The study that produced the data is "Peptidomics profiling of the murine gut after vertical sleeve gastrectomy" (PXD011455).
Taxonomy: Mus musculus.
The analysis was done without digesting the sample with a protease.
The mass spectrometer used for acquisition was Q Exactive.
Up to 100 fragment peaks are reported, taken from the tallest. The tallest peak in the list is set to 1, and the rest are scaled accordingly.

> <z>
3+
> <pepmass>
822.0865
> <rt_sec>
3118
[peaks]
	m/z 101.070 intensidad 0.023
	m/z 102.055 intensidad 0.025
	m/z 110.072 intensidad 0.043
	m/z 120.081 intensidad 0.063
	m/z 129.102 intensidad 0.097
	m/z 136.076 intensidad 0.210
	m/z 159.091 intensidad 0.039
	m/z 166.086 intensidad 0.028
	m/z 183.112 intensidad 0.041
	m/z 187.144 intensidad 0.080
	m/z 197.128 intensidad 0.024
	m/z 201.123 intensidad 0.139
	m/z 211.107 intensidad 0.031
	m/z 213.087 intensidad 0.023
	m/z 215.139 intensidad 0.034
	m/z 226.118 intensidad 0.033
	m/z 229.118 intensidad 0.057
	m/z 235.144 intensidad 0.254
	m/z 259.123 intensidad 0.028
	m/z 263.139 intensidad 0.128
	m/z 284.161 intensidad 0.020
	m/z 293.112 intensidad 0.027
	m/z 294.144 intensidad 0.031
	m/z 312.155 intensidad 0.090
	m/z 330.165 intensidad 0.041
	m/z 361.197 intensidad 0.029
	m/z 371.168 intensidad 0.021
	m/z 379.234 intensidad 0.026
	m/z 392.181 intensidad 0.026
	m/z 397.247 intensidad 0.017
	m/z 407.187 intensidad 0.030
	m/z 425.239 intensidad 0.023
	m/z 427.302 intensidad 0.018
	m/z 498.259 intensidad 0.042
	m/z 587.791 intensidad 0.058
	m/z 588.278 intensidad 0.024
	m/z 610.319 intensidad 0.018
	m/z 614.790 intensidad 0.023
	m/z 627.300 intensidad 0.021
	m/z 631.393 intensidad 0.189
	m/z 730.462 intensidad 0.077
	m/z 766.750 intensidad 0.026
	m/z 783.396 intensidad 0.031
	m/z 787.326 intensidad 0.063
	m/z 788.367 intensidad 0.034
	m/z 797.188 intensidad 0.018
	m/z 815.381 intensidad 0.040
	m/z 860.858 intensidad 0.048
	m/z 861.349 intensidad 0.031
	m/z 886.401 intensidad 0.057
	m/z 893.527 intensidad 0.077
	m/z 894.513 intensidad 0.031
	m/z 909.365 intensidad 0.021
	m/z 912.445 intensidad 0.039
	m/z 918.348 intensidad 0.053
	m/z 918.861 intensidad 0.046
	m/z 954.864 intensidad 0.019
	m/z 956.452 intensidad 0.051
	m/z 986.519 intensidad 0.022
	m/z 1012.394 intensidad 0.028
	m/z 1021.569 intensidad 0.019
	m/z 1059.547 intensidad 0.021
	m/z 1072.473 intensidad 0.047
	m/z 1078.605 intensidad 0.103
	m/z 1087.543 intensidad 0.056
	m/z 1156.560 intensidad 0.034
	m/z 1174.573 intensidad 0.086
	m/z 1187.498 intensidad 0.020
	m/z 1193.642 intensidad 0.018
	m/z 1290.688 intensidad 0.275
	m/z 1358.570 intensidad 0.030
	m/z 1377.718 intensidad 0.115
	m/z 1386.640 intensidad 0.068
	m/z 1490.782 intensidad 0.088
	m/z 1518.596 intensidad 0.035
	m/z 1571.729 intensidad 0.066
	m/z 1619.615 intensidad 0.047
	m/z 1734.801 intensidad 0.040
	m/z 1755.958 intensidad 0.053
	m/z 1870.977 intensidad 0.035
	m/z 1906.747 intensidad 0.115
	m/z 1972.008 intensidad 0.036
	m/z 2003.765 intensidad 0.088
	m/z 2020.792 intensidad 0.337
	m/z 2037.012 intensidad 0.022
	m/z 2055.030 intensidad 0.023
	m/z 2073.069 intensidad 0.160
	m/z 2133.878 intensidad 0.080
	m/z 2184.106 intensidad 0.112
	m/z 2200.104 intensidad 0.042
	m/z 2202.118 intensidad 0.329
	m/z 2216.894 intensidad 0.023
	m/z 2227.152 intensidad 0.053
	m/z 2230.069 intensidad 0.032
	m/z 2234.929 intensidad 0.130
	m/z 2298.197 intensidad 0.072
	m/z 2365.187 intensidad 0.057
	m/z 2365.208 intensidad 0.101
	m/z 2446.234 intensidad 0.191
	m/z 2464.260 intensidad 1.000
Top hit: VYETTDKHLSPDGQYVPRIVF (0.99)
PTMs: none
Chemical formula: C113H170N28O34
Share of listed intensity explained: 60%
Ions assigned: 2464.260 p, 2202.118 y19, 1290.688 y11, 235.144 a2, 136.076 imm Y, 631.393 y5, 2073.069 y18, 201.123 internal-LS, 263.139 b2, 1377.718 y12, 2184.106 y19-H2O, 1078.605 y9, 1490.782 y13, 1174.573 b10, 893.527 y7, 730.462 y6, 1386.640 b12, 1571.729 b14, 120.081 imm F, 587.791 b10²⁺, 2365.187 y20, 1087.543 b9, 1755.958 y15, 956.452 b8-H2O, 110.072 imm H, 2200.104 b19, 183.112 internal-LS-H2O, 1734.801 b15, 1972.008 y17, 1870.977 y16, 1156.560 b10-H2O, 166.086 y1, 293.112 internal-YE, 392.181 b3, 102.055 imm E, 197.128 internal-VP, 101.070 imm Q, 213.087 internal-PD, 986.519 y17²⁺, 1059.547 a9, 1193.642 y10